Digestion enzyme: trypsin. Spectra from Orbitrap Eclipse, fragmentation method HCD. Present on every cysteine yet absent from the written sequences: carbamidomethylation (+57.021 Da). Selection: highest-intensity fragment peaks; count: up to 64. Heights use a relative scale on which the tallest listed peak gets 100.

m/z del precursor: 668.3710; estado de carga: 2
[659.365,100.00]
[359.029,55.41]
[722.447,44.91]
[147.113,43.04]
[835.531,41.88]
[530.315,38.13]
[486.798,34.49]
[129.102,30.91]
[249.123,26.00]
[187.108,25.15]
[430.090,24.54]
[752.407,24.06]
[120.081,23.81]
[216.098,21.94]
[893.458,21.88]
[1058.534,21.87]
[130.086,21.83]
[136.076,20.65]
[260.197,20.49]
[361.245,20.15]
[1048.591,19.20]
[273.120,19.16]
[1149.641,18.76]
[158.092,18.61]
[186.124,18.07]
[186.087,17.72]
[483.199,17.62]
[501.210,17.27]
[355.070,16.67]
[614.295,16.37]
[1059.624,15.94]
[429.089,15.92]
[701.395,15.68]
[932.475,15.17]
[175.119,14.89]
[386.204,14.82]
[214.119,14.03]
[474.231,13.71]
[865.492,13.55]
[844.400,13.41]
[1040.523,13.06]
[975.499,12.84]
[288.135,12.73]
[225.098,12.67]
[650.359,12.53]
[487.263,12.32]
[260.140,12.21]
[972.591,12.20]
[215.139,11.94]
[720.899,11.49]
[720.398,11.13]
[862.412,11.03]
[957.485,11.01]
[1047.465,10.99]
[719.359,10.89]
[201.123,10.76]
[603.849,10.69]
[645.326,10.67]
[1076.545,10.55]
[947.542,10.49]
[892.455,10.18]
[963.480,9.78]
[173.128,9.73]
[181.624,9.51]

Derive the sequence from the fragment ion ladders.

The precursor's neutral mass is 1334.727 Da, given m/z 668.3710 and charge 2+.

y ladder from the C-terminus, baseline water + proton = 19.018:
y1 147.113: +128.095 = K
y2 260.197: +113.084 = L/I
y3 361.245: +101.048 = T
y ion 722.447: +361.202 = an unassigned stretch
y ion 835.531: +113.084 = L/I
y ion 972.591: +137.060 = H
y ion 1059.624: +87.033 = S
Last y -> MH+ (whole peptide): 276.11 = perhaps E + F (order unknown)

The b series is read from the N-terminus and starts from a proton (1.007):
b ion 501.210: +500.203 = an unassigned stretch
b ion 614.295: +113.085 = L/I
b ion 862.412: +248.117 = perhaps F + T (order unknown)
b ion 975.499: +113.087 = L/I
b ion 1076.545: +101.046 = T
From: last b ion; to: whole peptide (MH+ - H2O); difference: 241.18 = perhaps K + L/I (order unknown)

Reading, N- to C-terminus: <276.11>SHL<248.117>LTLK (unresolved stretches are given as masses). L is written for L/I.

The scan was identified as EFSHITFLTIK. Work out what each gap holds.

276.11 Da is EF, whose residues add up to 276.111.
248.117 Da is TF, whose residues add up to 248.116.
Peptide mass: 1334.723 Da (calculated).

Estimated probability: 0.99
Peaks accounted for: y1 at 147.11, y2 at 260.20, y3 at 361.25, y6 at 722.45, y7 at 835.53, y8 at 972.59, y8++ at 486.80, y9 at 1059.62, y9++ at 530.32, y10++ at 603.85, b4 at 501.21, b5 at 614.30, b7 at 862.41, b8 at 975.50, b9 at 1076.55, y1-H2O at 129.10, y1-NH3 at 130.09, b4-H2O at 483.20, b7-H2O at 844.40, b8-H2O at 957.49, b9-H2O at 1058.53, a2 at 249.12, parent-H2O++ at 659.37, int. IT at 215.14, int. SH at 225.10, imm F at 120.08